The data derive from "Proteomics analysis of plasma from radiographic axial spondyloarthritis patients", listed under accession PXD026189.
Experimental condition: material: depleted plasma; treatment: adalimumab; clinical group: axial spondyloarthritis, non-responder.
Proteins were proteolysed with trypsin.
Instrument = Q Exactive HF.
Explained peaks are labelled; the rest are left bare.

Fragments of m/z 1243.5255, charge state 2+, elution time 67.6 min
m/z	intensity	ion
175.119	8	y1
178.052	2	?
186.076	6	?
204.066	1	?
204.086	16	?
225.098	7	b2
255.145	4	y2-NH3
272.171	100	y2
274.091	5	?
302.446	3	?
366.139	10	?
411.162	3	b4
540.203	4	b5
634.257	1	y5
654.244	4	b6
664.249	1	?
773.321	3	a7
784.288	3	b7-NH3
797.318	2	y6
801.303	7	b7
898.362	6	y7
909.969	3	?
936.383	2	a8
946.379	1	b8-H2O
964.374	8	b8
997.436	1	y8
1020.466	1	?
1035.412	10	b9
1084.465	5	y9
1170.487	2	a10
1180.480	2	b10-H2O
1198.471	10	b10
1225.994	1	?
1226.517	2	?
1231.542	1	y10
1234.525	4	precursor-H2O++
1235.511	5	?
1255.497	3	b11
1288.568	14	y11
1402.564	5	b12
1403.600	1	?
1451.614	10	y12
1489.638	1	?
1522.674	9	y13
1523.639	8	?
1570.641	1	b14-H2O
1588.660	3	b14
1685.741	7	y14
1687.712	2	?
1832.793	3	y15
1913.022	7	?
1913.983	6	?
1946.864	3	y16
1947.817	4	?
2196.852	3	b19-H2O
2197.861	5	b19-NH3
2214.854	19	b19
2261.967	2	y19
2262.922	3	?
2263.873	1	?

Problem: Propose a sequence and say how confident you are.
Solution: HSGEENFYAYGFSVTYSC(+57.02)DPR
Posterior probability: 99%